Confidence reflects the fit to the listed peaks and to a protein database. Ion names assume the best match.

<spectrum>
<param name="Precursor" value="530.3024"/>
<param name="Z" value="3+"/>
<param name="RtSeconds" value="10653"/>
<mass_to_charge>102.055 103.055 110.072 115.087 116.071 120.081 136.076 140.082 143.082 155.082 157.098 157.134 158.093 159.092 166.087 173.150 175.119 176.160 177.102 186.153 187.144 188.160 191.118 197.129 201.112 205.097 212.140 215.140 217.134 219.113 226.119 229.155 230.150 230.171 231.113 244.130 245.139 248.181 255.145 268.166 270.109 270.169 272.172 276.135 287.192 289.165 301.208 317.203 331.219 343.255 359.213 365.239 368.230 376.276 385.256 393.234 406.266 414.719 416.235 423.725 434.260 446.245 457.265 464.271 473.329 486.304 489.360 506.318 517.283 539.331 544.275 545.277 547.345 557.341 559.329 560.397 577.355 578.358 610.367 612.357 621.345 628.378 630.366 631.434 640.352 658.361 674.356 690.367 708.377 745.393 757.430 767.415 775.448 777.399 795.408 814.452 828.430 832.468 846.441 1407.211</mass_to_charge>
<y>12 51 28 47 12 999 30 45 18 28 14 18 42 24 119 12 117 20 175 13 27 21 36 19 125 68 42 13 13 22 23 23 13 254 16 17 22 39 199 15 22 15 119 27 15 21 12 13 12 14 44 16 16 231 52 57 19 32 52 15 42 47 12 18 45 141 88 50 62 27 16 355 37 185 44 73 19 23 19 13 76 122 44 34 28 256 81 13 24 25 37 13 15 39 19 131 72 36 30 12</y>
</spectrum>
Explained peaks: {"y1": 175.119, "y2": 272.172, "y3": 385.256, "y4": 486.304, "y5": 557.341, "y6": 628.378, "y7": 775.448, "y8": 832.468, "b1": 359.213, "b2": 416.235, "b3": 545.277, "b4": 658.361, "b5": 757.430, "b6": 814.452, "y1-NH3": 158.093, "y2-NH3": 255.145, "y3-NH3": 368.230, "y5-H2O": 539.331, "y5-H2O++": 270.169, "y6-H2O": 610.367, "y9-H2O++": 457.265, "b4-H2O": 640.352, "a1": 331.219, "a3": 517.283, "a4": 630.366, "internal AA-CO": 115.087, "internal AA": 143.082, "internal VG": 157.098, "internal GF-CO": 177.102, "internal TL-CO": 187.144, "internal FA-CO": 191.118, "internal TL-H2O": 197.129, "internal GF": 205.097, "internal TL": 215.140, "internal FA": 219.113, "internal AAT-H2O": 226.119, "internal AAT": 244.130, "internal GFA": 276.135, "imm E": 102.055, "imm F": 120.081, "tag ion": 230.171}
Potential peptides: {"[TMT6plex]-EGELVGFAATLPR": "firm"}
PTMs: a TMT 6/10/11-plex tag on the N-terminus
Elemental formula: C69[13C]4H118N17[15N]O21
Monoisotopic mass: 1587.8823 Da
Precursor mass error: +1.9 ppm
Matched intensity: 64%
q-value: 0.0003

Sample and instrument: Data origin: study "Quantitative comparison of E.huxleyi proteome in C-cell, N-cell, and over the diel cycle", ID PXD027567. In terms of species, the sample is from Emiliania huxleyi. Protein cleavage by trypsin. Setup: Q Exactive HF, HCD.